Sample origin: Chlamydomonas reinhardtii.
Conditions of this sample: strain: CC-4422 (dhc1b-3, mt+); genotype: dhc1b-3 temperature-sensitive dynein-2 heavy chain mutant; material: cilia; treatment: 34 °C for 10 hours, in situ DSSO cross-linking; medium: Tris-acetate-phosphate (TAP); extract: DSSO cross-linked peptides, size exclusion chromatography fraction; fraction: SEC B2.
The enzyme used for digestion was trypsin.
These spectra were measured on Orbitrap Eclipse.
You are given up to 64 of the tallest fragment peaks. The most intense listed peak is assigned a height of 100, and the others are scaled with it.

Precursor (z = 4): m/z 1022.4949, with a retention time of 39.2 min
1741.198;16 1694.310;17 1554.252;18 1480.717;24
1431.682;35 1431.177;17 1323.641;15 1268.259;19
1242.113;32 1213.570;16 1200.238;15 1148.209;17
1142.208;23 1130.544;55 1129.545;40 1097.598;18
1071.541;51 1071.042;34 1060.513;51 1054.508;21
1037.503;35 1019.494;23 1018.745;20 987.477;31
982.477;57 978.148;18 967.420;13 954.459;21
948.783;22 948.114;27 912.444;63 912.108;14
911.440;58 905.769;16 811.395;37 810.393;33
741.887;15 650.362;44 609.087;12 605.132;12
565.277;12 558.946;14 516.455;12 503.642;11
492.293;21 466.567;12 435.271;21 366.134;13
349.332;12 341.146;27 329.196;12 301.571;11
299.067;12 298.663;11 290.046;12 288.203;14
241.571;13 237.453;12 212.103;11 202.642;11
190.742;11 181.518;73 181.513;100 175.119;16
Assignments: y(8) 13C = 912.444, y(8) = 911.440, y(9) = 982.477, y(10) 13C = 1130.544, y(6) = 650.362, y(10) = 1129.545, y(7) = 810.393, internal PNE = 341.146, y(3) = 435.271, y(4) = 492.293, y(1) = 175.119, y(2) = 288.203, y(10)++ = 565.277
Peptide candidates:
1) LKEELVQTAHNDKINGMAFPNEYSEVFATC(cam)GTGFIR, 0.90
Mods: carbamidomethylation on C30; Monoisotopic mass: 4085.9615 Da; Explained intensity: 29%; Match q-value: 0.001; Order not shown by the fragments: L1-V26, G31-T32